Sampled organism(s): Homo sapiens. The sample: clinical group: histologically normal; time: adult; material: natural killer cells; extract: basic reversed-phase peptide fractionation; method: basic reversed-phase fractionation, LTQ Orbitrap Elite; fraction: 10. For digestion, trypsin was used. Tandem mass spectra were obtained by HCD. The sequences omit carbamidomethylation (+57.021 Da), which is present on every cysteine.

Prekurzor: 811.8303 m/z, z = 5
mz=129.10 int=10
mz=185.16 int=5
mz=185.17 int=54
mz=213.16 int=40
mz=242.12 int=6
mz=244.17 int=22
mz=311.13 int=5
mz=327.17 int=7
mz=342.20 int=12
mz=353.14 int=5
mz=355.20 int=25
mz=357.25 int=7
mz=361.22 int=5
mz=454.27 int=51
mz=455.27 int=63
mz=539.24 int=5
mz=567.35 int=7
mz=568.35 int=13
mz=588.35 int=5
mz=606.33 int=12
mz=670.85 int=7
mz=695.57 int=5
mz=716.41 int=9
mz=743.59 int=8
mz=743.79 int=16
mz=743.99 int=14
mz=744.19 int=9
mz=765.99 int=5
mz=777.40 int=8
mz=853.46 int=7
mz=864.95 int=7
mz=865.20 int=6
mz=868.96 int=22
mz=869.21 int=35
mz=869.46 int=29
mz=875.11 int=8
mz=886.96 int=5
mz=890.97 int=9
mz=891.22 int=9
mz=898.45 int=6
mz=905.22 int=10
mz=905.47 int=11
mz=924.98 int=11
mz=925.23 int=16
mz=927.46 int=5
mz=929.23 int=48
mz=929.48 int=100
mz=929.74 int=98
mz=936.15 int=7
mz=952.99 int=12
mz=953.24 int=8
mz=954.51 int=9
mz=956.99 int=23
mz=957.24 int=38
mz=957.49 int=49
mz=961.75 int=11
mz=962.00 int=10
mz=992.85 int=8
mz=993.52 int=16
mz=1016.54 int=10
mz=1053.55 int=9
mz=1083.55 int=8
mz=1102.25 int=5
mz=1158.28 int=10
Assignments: 361.22 is y3+ +VSR, 588.35 is y5+ +QV, 716.41 is y6+ +Q, 853.46 is y7+ +H, 954.51 is y8+ +T, 1083.55 is y9+ +E, 606.33 is y10++ +K, 670.85 is y11++ +E, 777.40 is y13++ +NV, 927.46 is y16++ +NGE, 898.45 is y24+++, 936.15 is y25+++ +L, 992.85 is y27+++ +GL, 1016.54 is y28+++ +A, 1102.25 is y30+++ +EK, 1158.28 is y32+++ +PA, 743.59 is y35^5 +PGS, 213.16 is b2+ +LV, 342.20 is b3+ +E, 185.17 is a2+, 242.12 is int PGS, 539.24 is int PGSPAE, 743.79 is y35^5 13C, 743.99 is y35^5 13C2, 744.19 is y35^5 13C3
ID: LVEPGSPAEKAGLLAGDRLVEVNGENVEKETHQQVVSR
Est. probability: 90%
Alternative assignments: none in contention
Elemental formula: C173H288N52O60
Error: +1.7 ppm
Matched intensity: 26%
From protein: Na(+)/H(+) exchange regulatory cofactor NHE-RF1 (NHERF1, O14745)
Organism: Homo sapiens